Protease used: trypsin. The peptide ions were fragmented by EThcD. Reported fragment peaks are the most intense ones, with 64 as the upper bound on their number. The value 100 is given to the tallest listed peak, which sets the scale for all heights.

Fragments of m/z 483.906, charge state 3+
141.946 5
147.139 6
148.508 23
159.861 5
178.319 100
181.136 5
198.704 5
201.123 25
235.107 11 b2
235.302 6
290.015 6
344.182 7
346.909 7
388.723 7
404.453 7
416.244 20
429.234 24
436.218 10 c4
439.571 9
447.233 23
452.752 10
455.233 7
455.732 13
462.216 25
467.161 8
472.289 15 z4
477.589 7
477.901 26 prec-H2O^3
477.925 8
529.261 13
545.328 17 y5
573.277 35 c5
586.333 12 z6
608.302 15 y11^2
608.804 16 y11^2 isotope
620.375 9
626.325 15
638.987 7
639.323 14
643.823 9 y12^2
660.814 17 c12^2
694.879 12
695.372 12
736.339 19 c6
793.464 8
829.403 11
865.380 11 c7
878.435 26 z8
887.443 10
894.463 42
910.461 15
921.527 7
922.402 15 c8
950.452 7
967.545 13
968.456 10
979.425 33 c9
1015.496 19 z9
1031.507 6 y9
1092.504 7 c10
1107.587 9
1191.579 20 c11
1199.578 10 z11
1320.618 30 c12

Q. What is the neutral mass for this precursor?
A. With 1.00728 as the proton mass, (m/z − 1.00728) × 3 = 1448.696 Da.

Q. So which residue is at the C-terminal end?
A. K = lysine.

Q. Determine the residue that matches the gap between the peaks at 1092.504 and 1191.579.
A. That is a gap of 99.075, so it matches valine (V) (residue mass 99.068).

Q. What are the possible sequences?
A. YASPHYEGGLVEK [very high, 99%]